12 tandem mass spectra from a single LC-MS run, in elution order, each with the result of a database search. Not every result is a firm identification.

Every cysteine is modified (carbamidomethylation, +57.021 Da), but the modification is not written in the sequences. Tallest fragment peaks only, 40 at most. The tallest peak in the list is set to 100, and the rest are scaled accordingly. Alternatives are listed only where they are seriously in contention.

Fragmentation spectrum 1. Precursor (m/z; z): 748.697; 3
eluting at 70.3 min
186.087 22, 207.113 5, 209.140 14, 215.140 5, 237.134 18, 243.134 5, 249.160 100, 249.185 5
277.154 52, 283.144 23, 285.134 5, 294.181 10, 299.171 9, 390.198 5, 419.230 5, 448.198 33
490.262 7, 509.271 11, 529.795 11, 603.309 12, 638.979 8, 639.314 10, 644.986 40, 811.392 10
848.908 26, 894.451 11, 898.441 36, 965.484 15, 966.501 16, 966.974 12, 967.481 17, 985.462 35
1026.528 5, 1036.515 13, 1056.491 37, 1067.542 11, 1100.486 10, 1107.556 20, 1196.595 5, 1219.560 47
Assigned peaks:
- y(2)-NH3, 277.154
- a(2), 283.144
- y(2), 294.181
- b(3), 448.198
- y(5), 509.271
- y(18) 3+, 644.986
- y(16) 2+, 848.908
- y(18) 2+, 966.974
- y(18) 2+ isotope, 967.481
- y(9), 985.462
- y(10), 1100.486
Peptide candidates:
1. YFHVTVNGPKDSPYEGGTFK with an M+1 precursor	fairly high
Modifications: none | Theoretical neutral mass: 2242.0695 Da | Source protein: UBC core domain-containing protein (NEMVEDRAFT_v1g137658, A7S6Q0) | Organism: Nematostella vectensis | Neutral mass: 2243.069 Da (M+1 peak)

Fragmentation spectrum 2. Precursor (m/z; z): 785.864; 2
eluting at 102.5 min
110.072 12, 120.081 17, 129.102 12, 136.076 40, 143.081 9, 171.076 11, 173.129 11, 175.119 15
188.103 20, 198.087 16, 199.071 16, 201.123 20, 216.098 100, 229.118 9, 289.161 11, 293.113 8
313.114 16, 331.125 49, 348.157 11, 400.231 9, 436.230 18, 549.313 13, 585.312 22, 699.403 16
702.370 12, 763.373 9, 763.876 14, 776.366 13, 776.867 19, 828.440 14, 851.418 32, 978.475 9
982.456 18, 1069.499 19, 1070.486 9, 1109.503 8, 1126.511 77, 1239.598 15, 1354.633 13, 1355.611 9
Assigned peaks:
- immonium F, 120.081
- y(1), 175.119
- a(2), 188.103
- b(2)-H2O, 198.087
- b(2)-NH3, 199.071
- int(DI-CO), 201.123
- b(2), 216.098
- int(DI), 229.118
- y(2), 289.161
- b(3)-H2O, 313.114
- b(3), 331.125
- y(3), 436.230
- y(4), 549.313
- y(7), 851.418
- y(8), 982.456
- y(9), 1069.499
- y(10), 1126.511
- y(11), 1239.598
- y(12), 1354.633
Peptide candidates:
1. NTDIGSMGNMLFNR with an M+1 precursor	medium
2. NTN[Deamidated]IGSMGNMLFNR with an M+1 precursor	very low
Neutral mass: 1569.713 Da (M+1 peak)

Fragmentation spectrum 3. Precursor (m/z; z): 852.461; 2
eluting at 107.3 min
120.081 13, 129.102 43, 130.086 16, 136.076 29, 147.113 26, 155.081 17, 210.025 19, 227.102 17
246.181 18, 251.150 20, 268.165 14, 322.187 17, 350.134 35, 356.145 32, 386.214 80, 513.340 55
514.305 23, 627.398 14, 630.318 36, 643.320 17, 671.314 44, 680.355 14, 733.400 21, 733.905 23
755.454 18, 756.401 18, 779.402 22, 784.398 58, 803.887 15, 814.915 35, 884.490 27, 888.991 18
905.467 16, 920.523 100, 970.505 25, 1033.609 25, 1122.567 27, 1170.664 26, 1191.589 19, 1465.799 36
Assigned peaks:
- immonium F, 120.081
- y(1)-H2O, 129.102
- y(1)-NH3, 130.086
- immonium Y, 136.076
- y(1), 147.113
- int(PG), 155.081
- y(2), 246.181
- int(HL), 251.150
- int(PGL), 268.165
- int(LAH), 322.187
- b(3), 350.134
- y(5), 513.340
- a(6), 643.320
- b(6), 671.314
- a(7), 756.401
- b(14) 2+, 779.402
- b(7), 784.398
- y(8), 920.523
- y(9), 1033.609
- y(10), 1170.664
- b(10), 1191.589
Peptide candidates:
1. YADLAHLPFYPGLVK	high
Modifications: none | Theoretical neutral mass: 1702.9083 Da | Source protein: nucleoside-diphosphate kinase (NEMVEDRAFT_v1g115087, A7SE67) | Organism: Nematostella vectensis | Neutral mass: 1702.907 Da

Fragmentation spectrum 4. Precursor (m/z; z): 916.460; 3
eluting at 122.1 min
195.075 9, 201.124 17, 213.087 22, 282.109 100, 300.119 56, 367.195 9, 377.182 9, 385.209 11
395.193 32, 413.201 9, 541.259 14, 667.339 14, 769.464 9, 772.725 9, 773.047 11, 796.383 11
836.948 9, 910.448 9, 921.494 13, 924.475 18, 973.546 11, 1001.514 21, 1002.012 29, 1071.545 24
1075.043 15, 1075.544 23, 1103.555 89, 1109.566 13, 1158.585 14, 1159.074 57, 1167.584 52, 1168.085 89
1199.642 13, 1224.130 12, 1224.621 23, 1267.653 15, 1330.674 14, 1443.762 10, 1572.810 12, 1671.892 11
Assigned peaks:
- b(2)-H2O, 195.075
- int(SI), 201.124
- b(2), 213.087
- b(3)-H2O, 282.109
- b(3), 300.119
- a(4), 385.209
- b(4)-H2O, 395.193
- b(4), 413.201
- b(5), 541.259
- y(5), 667.339
- y(6), 796.383
- precursor-NH3 3+, 910.448
- y(15) 2+, 921.494
- y(7), 924.475
- y(16) 2+, 1001.514
- y(16) 2+ isotope, 1002.012
- y(8), 1071.545
- y(17) 2+, 1075.043
- y(17) 2+ isotope, 1075.544
- y(18) 2+, 1103.555
- y(19)-H2O 2+, 1158.585
- y(19)-NH3 2+, 1159.074
- y(19) 2+, 1167.584
- y(19) 2+ isotope, 1168.085
- y(9), 1199.642
- y(20) 2+, 1224.130
- y(20) 2+ isotope, 1224.621
- y(21) 2+, 1267.653
- y(10), 1330.674
- y(11), 1443.762
- y(12), 1572.810
- y(13), 1671.892
Peptide candidates:
1. DPSIQGFCGIVEIMKFKEYSIER with an M+1 precursor	high
Modifications: only the fixed ones | Theoretical neutral mass: 2745.3506 Da | Source protein: Vitellogenin (NEMVEDRAFT_v1g205229, A7S177) | Organism: Nematostella vectensis | Neutral mass: 2746.358 Da (M+1 peak)

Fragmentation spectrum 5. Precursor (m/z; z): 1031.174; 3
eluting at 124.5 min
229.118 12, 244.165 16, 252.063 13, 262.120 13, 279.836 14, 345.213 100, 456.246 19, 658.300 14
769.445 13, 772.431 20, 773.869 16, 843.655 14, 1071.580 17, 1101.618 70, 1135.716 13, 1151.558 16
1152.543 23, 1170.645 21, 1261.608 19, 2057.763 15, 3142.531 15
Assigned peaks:
- y(3), 345.213
- y(4)-NH3, 456.246
- b(12) 2+, 658.300
- y(6), 772.431
- y(9), 1071.580
- y(10), 1170.645
Peptide candidates:
1. SSFSASEKEQAYFLSADAVDAIWLQPTK with an M+2 precursor	low
Neutral mass: 3090.500 Da (M+2 peak)

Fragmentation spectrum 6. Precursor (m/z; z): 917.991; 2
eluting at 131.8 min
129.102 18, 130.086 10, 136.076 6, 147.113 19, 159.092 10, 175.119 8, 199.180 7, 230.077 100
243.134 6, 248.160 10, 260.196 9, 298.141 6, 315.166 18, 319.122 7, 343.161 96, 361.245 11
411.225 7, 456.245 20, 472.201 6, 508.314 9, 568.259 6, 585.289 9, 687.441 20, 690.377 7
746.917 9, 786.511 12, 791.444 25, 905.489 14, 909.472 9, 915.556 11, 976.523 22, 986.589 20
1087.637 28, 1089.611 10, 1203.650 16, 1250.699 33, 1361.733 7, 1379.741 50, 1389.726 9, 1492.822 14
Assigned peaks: -
Peptide candidates: no confident match
Neutral mass: 1833.967 Da

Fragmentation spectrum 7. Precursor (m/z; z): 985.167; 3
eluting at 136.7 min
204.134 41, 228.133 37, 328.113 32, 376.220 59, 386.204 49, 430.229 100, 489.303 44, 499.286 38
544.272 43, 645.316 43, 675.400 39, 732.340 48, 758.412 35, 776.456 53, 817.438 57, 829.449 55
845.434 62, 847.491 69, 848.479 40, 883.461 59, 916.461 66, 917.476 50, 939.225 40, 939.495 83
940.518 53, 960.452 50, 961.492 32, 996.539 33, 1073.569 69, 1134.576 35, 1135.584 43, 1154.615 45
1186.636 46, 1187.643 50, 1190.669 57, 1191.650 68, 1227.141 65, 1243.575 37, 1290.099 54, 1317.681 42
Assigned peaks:
- int(PDD), 328.113
- y(3), 376.220
- y(4), 489.303
- y(6), 675.400
- b(6), 732.340
- y(7), 776.456
- a(7), 817.438
- b(7), 845.434
- y(8), 847.491
- b(8), 916.461
- y(17)-NH3 2+, 961.492
- y(11), 1190.669
- y(22)-NH3 2+, 1227.141
- b(11), 1243.575
Peptide candidates:
1. GFNYHLIAPDDLQNYTELATSVLTQK with an M+2 precursor	fairly high
Modifications: none | Theoretical neutral mass: 2950.4713 Da | Source protein: Cleavage and polyadenylation specificity factor subunit 3 (NEMVEDRAFT_v1g243769, A7S9J6) | Organism: Nematostella vectensis | Neutral mass: 2952.479 Da (M+2 peak)

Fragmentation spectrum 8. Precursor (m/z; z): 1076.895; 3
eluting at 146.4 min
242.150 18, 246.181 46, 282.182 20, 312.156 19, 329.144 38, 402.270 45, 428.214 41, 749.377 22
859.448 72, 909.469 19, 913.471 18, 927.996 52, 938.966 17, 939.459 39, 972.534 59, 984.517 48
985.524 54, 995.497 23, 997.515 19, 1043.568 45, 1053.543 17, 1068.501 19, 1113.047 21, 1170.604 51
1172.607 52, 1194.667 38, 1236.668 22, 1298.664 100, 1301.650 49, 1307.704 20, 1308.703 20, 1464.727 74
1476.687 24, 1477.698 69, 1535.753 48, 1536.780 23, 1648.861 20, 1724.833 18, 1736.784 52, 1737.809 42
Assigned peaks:
- int(QI), 242.150
- y(2), 246.181
- int(PLA), 282.182
- int(NDV), 329.144
- y(4), 402.270
- int(DQIA), 428.214
- y(8), 859.448
- b(8), 913.471
- y(9), 972.534
- b(9), 984.517
- b(9) isotope, 985.524
- y(10), 1043.568
- b(11), 1170.604
- y(11), 1172.607
- b(12), 1298.664
- y(12), 1301.650
- y(13), 1464.727
- y(14), 1535.753
Peptide candidates:
1. LSAREDQIASVQPLALAYEEALNDVEGVVK with an M+1 precursor	fairly high
Modifications: none | Theoretical neutral mass: 3226.6721 Da | Source protein: Uncharacterized protein (NEMVEDRAFT_v1g221287, A7T2A4) | Organism: Nematostella vectensis | Neutral mass: 3227.663 Da (M+1 peak)

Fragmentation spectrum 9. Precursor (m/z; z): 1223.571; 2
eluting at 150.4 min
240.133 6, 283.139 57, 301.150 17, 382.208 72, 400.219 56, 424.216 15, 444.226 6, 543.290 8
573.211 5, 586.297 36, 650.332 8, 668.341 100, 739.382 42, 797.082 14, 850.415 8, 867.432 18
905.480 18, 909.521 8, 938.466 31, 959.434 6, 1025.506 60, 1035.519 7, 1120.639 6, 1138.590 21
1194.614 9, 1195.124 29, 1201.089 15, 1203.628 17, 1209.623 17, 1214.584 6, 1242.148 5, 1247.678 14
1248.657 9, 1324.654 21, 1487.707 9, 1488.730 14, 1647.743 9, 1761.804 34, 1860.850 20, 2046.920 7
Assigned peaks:
- b(3)-H2O, 283.139
- b(3), 301.150
- b(4)-H2O, 382.208
- b(4), 400.219
- y(4), 424.216
- int(GTVW), 444.226
- b(5), 586.297
- y(6), 668.341
- y(7), 739.382
- y(8)-NH3, 850.415
- y(8), 867.432
- y(9), 938.466
- b(8), 959.434
- y(10), 1025.506
- y(11), 1138.590
- y(12), 1209.623
- precursor-H2O 2+, 1214.584
- y(13), 1324.654
- y(14), 1487.707
- y(15), 1647.743
- y(16), 1761.804
- y(17), 1860.850
- y(18), 2046.920
Peptide candidates:
1. [Carbamyl]-VGTVWVNCYDALSAQAPFGGYK	fairly high
Modifications: carbamylation on the N-terminus | Theoretical neutral mass: 2445.1423 Da | Source protein: Aldehyde dehydrogenase domain-containing protein (NEMVEDRAFT_v1g179476, A7RLS5) | Organism: Nematostella vectensis | Neutral mass: 2445.127 Da

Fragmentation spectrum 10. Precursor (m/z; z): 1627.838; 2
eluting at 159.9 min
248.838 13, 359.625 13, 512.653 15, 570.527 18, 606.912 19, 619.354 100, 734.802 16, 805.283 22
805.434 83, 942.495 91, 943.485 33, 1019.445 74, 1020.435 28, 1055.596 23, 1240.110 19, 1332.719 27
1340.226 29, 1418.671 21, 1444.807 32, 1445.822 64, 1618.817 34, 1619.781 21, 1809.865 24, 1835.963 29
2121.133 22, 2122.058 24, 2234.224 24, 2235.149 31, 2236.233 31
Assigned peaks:
- y(5), 619.354
- y(6), 805.434
- y(7), 942.495
- b(9), 1019.445
- y(8), 1055.596
- y(11), 1444.807
- y(11) isotope, 1445.822
- y(14), 1835.963
- y(17), 2121.133
- y(18), 2234.224
Peptide candidates:
1. SNCVDSLKDLGLDYLDLYLIHWPLSFR with an M+2 precursor	fairly high
Modifications: only the fixed ones | Theoretical neutral mass: 3251.6325 Da | Neutral mass: 3253.661 Da (M+2 peak)

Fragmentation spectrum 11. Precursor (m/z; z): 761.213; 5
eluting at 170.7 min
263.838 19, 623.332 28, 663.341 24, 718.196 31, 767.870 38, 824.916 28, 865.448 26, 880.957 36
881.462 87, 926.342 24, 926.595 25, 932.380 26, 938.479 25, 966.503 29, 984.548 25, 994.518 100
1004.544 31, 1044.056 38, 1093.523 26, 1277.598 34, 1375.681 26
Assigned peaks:
- y(16) 3+, 663.341
- y(12) 2+, 767.870
- y(14) 2+, 880.957
- y(14) 2+ isotope, 881.462
- y(16) 2+, 994.518
- y(17) 2+, 1044.056
- y(10), 1277.598
Peptide candidates:
1. LIDFFVRPEILEELVNLIIKEPEEDFDEKLR with an M+1 precursor	low
Neutral mass: 3801.029 Da (M+1 peak)

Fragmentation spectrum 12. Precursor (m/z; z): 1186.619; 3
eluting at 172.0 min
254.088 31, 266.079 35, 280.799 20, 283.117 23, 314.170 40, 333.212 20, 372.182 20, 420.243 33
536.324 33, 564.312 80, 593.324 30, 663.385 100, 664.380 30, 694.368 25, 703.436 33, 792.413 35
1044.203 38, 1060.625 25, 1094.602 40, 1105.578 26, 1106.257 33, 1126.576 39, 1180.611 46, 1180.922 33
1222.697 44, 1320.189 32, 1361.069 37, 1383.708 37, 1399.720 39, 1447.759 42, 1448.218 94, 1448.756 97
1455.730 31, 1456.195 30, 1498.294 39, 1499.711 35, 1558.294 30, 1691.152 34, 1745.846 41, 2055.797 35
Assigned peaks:
- b(3), 314.170
- y(3), 333.212
- y(4), 420.243
- b(5), 564.312
- b(6), 663.385
- y(7), 703.436
- b(7), 792.413
- y(10), 1094.602
- y(29) 3+, 1105.578
- precursor-NH3 3+, 1180.611
- y(11), 1222.697
- y(25) 2+, 1447.759
- b(25) 2+, 1456.195
- b(13), 1499.711
- b(15), 1745.846
Peptide candidates:
1. IEALHVEQSETDFFVFSELLKDYIGLISSVK with an M+1 precursor	medium
2. IEALHVEQ[Deamidated]SETDFFVFSELLKDYIGLISSVK	very low
Source protein: Sorting nexin-2 (NEMVEDRAFT_v1g134716, A7SW17) | Organism: Nematostella vectensis | Neutral mass: 3556.835 Da (M+1 peak)

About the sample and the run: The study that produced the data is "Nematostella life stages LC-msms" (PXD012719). Material from Nematostella vectensis was analysed. The protease here was trypsin. Acquired on Q Exactive with HCD.